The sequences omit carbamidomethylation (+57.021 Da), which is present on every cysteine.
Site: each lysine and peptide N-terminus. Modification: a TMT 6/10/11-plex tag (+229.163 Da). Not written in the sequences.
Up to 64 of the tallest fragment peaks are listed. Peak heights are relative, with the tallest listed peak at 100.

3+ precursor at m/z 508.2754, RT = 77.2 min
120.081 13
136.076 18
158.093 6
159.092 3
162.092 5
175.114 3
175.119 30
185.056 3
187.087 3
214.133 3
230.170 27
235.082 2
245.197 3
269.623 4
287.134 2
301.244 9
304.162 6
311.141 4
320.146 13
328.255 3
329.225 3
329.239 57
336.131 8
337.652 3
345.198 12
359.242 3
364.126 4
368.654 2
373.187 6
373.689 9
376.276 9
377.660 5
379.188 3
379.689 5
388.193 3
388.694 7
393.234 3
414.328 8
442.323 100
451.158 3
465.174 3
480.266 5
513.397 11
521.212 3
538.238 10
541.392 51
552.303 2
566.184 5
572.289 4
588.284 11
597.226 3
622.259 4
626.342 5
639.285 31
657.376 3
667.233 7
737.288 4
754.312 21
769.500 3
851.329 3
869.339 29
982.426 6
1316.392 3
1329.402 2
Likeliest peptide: VLVLDDTN[Ammonia-loss]HER
Estimated confidence: 75%
Fragment annotation:
120.081 13 ?
136.076 18 ?
158.093 6 y1-NH3
159.092 3 ?
162.092 5 ?
175.114 3 ?
175.119 30 y1
185.056 3 ?
187.087 3 ?
214.133 3 ?
230.170 27 cleaved tag
235.082 2 N[Ammonia-loss]H internal
245.197 3 ?
269.623 4 y4 2+
287.134 2 y2-NH3
301.244 9 a1
304.162 6 y2
311.141 4 y5-H2O 2+
320.146 13 y5 2+
328.255 3 ?
329.225 3 ?
329.239 57 b1
336.131 8 TN[Ammonia-loss]H internal
337.652 3 ?
345.198 12 ?
359.242 3 ?
364.126 4 N[Ammonia-loss]HE internal
368.654 2 y6-H2O 2+
373.187 6 ?
373.689 9 ?
376.276 9 ?
377.660 5 y6 2+
379.188 3 ?
379.689 5 ?
388.193 3 ?
388.694 7 ?
393.234 3 ?
414.328 8 a2
442.323 100 b2
451.158 3 DTN[Ammonia-loss]H internal
465.174 3 TN[Ammonia-loss]HE internal
480.266 5 ?
513.397 11 a3
521.212 3 y4-NH3
538.238 10 y4
541.392 51 b3
552.303 2 ?
566.184 5 ?
572.289 4 ?
588.284 11 ?
597.226 3 ?
622.259 4 y5-NH3
626.342 5 ?
639.285 31 y5
657.376 3 ?
667.233 7 ?
737.288 4 y6-NH3
754.312 21 y6
769.500 3 b5
851.329 3 y7-H2O
869.339 29 y7
982.426 6 y8
1316.392 3 ?
1329.402 2 ?

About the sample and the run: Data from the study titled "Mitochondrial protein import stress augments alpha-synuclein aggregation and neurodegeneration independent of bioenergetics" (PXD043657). In terms of species, the sample is from Mus musculus. Recorded for this sample: material: spinal cord, Triton X-100 insoluble fraction; extract: 0.5% Triton X-100 insoluble fraction. Peptides were produced with trypsin as the protease. Mass spectrometer: Orbitrap Fusion Lumos.